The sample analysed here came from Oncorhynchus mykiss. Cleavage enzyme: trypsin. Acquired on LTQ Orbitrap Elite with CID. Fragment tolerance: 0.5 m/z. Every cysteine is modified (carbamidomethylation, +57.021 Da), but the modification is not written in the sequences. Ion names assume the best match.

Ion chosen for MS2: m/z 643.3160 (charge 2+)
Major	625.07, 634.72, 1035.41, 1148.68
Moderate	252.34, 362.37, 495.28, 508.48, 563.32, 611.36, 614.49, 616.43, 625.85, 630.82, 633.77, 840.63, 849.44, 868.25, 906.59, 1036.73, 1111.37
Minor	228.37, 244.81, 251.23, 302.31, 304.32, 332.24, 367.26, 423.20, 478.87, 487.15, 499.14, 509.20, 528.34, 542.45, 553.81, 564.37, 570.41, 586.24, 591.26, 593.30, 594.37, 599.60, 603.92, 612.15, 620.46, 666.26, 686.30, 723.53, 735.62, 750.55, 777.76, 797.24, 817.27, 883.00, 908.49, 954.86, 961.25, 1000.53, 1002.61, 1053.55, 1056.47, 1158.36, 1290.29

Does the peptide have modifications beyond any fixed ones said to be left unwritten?
None to report.

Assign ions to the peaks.
251.23  b2
304.32  y2
362.37  b3-H2O or b6^2
509.20  b4
563.32  y4
564.37  y4 M+1
593.30  b5-NH3
634.72  prec-H2O^2
723.53  b6
906.59  y7
1035.41  y8
1111.37  b9
1148.68  y9

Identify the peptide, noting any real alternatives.
#1 HLEETICVER (0.99)